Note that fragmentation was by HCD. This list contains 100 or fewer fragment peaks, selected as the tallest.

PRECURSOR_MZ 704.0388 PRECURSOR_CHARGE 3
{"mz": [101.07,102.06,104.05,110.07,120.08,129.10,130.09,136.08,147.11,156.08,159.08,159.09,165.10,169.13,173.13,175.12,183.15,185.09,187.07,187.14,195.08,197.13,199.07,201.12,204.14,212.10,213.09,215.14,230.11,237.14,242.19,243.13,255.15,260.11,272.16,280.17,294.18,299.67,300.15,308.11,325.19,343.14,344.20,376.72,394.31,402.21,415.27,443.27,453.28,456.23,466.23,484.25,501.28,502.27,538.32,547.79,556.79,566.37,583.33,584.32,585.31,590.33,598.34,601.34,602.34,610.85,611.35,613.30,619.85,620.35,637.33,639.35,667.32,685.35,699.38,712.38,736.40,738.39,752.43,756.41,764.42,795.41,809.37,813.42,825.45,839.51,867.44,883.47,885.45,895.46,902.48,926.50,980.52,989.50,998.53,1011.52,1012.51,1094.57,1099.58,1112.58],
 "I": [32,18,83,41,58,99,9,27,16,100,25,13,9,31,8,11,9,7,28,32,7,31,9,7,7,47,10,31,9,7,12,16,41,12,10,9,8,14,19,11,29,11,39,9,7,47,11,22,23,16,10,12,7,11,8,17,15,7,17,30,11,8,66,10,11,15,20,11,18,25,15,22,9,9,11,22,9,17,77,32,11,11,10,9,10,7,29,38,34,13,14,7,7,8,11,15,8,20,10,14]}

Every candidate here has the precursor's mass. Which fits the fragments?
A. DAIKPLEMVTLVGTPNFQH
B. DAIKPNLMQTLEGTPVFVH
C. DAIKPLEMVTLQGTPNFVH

Final answer: B, DAIKPNLMQTLEGTPVFVH.

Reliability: secure, 99%
Matched peaks:
101.07 Q immonium
102.06 E immonium
104.05 M immonium
110.07 H immonium
120.08 F immonium
156.08 y1
159.08 a2
169.13 int. PV-CO
187.07 b2
187.14 int. TL-CO
197.13 int. PV
212.10 int. PN
215.14 int. TL
230.11 int. QT
237.14 y2-H2O
242.19 int. IK
243.13 int. LE
255.15 y2
260.11 int. MQ
272.16 a3
299.67 y5(2+)
300.15 b3
325.19 int. PNL
344.20 int. PVF
376.72 b7(2+)
402.21 y3
443.27 int. PVFV
453.28 int. IKPN
456.23 int. PNLM
501.28 y4
547.79 b10-H2O(2+)
556.79 b10(2+)
598.34 y5
611.35 a6
639.35 b6
699.38 y6
738.39 y7-H2O
752.43 b7
756.41 y7
867.44 y8-H2O
883.47 b8
885.45 y8
980.52 y9-H2O
998.53 y9
1094.57 b10-H2O
1099.58 y10
1112.58 b10